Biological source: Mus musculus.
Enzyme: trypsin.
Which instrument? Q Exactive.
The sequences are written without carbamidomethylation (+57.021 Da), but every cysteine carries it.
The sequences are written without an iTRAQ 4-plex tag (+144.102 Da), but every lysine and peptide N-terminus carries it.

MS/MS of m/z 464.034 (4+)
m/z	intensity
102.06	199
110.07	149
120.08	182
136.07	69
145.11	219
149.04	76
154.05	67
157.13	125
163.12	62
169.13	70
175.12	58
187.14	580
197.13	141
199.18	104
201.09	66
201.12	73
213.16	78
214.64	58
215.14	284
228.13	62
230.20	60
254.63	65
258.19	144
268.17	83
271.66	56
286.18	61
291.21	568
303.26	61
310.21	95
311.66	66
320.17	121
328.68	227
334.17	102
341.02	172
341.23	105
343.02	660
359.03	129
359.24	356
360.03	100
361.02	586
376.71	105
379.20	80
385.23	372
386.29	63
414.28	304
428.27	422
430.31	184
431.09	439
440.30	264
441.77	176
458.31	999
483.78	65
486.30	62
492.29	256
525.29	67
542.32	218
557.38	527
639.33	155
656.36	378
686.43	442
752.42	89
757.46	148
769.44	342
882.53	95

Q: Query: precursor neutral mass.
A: 1852.107 Da, where the mass equals 4 times (m/z − 1.00728).

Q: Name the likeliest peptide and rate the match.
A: ITVVEALTLLNNHK, probability 0.99

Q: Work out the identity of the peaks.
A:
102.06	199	imm. E
110.07	149	imm. H
120.08	182	?
136.07	69	?
145.11	219	whole tag
149.04	76	?
154.05	67	?
157.13	125	?
163.12	62	?
169.13	70	?
175.12	58	?
187.14	580	internal LT-CO
197.13	141	internal LT-H2O
199.18	104	?
201.09	66	internal EA
201.12	73	internal TV
213.16	78	?
214.64	58	y2 2+
215.14	284	internal LT
228.13	62	internal LN
230.20	60	a1
254.63	65	?
258.19	144	b1
268.17	83	internal ALT-H2O
271.66	56	y3 2+
286.18	61	internal ALT
291.21	568	y1
303.26	61	?
310.21	95	?
311.66	66	?
320.17	121	y4-NH3 2+
328.68	227	y4 2+
334.17	102	?
341.02	172	?
341.23	105	b2-H2O
343.02	660	?
359.03	129	?
359.24	356	b2
360.03	100	?
361.02	586	?
376.71	105	y5-NH3 2+
379.20	80	?
385.23	372	y5 2+
386.29	63	?
414.28	304	?
428.27	422	y2
430.31	184	a3
431.09	439	?
440.30	264	b3-H2O
441.77	176	y6 2+
458.31	999	b3
483.78	65	y7-NH3 2+
486.30	62	?
492.29	256	y7 2+
525.29	67	y3-NH3
542.32	218	y3
557.38	527	b4
639.33	155	y4-NH3
656.36	378	y4
686.43	442	b5
752.42	89	y5-NH3
757.46	148	b6
769.44	342	y5
882.53	95	y6